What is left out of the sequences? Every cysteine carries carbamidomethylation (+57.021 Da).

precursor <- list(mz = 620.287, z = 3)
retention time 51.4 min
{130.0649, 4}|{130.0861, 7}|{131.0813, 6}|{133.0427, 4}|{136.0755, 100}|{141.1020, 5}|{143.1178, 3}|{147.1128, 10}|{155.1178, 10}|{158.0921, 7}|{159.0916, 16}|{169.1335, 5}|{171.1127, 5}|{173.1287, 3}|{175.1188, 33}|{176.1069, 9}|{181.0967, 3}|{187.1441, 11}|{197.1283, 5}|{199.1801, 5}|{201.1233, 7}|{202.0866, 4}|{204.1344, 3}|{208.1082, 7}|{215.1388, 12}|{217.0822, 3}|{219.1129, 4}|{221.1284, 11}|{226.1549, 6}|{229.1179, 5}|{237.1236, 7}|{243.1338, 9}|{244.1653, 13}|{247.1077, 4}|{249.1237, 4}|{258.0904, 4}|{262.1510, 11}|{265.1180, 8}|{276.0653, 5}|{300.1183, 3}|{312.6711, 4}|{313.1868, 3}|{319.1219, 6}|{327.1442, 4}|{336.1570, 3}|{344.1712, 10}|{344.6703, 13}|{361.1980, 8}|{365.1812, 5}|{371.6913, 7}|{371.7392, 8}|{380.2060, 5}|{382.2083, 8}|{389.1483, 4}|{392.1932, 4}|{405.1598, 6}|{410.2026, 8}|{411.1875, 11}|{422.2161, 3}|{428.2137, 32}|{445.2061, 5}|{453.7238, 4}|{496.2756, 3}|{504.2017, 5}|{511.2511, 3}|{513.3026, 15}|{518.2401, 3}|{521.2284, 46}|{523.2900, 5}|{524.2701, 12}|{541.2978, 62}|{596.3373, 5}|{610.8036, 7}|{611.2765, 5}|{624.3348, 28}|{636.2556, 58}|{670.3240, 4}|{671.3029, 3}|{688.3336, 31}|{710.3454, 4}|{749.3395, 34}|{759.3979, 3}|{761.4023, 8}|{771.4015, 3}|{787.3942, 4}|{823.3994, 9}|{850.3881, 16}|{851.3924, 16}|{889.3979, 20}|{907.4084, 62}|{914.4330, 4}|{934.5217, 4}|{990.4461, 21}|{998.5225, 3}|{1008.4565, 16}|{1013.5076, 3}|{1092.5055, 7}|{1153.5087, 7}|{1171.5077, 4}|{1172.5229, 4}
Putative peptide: (ac)-KGTDIMYTGTLDCWR (confidence 0.99)
Mods: acetylation on the N-terminus
Theoretical neutral mass: 1857.8390 Da
Share of listed intensity explained: 58%
Organism: Homo sapiens
Assigned peaks:
  133.04 immonium C(cam)
  136.08 immonium Y
  143.12 a1
  158.09 y1-NH3
  159.09 immonium W
  171.11 b1
  175.12 y1
  187.14 int TL-CO
  197.13 int TL-H2O
  201.12 int DI-CO
  215.14 int TL
  217.08 int TD
  229.12 int DI
  237.12 int YT-CO
  247.11 int YT-H2O
  265.12 int YT
  276.07 int DC
  336.16 b6-NH3^2+
  344.17 y2-NH3
  344.67 b6^2+
  361.20 y2
  389.15 int LDC
  445.21 y7-H2O^2+
  504.20 y3-NH3
  521.23 y3
  636.26 y4
  670.32 b6-H2O
  671.30 b6-NH3
  688.33 b6
  749.34 y5
  823.40 a7
  850.39 y6
  851.39 b7
  889.40 y7-H2O
  907.41 y7
  990.45 y8-H2O
  1008.46 y8
  1092.51 b10-H2O
  1153.51 y9-H2O

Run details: The sample comes from Homo sapiens. Conditions of this sample: clinical group: histologically normal; time: fetal; material: heart; extract: SDS-PAGE gel protein fractionation; method: gel fractionation, LTQ Orbitrap Velos; fraction: 19. enzyme=trypsin. Fragmentation method: HCD.